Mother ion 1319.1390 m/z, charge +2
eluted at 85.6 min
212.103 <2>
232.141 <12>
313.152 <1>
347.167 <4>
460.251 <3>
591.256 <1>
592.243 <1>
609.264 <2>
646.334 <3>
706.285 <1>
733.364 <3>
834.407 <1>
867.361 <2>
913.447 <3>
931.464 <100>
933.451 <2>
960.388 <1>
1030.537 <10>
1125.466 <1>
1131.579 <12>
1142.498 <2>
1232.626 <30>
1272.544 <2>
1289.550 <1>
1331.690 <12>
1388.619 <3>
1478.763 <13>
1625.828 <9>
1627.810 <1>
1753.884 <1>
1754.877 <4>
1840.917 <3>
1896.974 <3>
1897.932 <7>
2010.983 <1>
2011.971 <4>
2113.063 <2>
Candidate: ANAGPNTNGSQFFVTTVPTSWLDGR
Confidence: near certain, 99%
Mods: none; Share of listed intensity explained: 93%; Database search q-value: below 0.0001; Cleavage: one end was not made by the enzyme; Stretches of unproven order: A1-N6, G24-R25
Matched peaks:
y8: 931.464
y11: 1232.626
y13: 1478.763
y2: 232.141
y12: 1331.690
y10: 1131.579
y9: 1030.537
y14: 1625.828
y17: 1897.932
y18: 2011.971
y3: 347.167
y8-18: 913.447
y5: 646.334
y6: 733.364
y4: 460.251
b14-17: 1388.619
y16: 1840.917
b12-17: 1142.498
y19: 2113.063
b7-17: 609.264
PN internal: 212.103
b10-17: 867.361
b13-17: 1289.550
y7: 834.407
y15: 1753.884
PNT internal: 313.152

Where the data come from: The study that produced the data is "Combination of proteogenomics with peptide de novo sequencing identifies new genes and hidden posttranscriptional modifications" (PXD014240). Source species: Sordaria macrospora. Sample details: strain: R19027 (wild type); genotype: wild type; genome: PRJNA391581; material: mycelium; time: 7 days; medium: BMM liquid medium; method: trypsin digestion, pH 8. The peptides come from proteins digested with trypsin.